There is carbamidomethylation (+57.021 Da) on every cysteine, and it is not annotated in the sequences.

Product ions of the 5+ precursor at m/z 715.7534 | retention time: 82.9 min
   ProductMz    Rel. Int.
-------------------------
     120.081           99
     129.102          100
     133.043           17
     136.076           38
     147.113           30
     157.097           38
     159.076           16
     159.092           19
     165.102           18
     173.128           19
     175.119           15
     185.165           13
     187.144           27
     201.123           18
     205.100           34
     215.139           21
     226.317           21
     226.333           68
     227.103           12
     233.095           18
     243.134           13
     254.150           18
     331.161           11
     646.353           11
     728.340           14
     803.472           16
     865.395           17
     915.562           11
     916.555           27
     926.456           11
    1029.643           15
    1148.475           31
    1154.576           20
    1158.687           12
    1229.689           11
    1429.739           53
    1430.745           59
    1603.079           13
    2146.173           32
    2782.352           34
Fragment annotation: y1 at 147.113, y23 at 2782.352, b2 at 159.076, y1-H2O at 129.102, b3-H2O at 254.150, immonium F at 120.081, immonium C(cam) at 133.043, immonium W at 159.092
Putative peptide: ASLTLFCPEEGDWKNSNLDRHNLQDFINIK, probability 60%; other, probability 40%
Neutral mass: 3573.731 Da

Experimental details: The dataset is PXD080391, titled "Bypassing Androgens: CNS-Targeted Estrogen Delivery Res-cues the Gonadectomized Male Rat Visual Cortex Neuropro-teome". Sampled organism(s): Rattus norvegicus. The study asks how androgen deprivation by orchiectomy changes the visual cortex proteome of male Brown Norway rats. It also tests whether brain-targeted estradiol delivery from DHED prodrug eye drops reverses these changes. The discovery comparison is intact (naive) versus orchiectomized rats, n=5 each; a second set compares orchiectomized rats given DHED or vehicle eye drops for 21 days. Experimental condition: strain: Brown Norway; material: visual cortex; treatment: orchiectomy. Proteins were digested with trypsin. Which instrument? Orbitrap Exploris 480.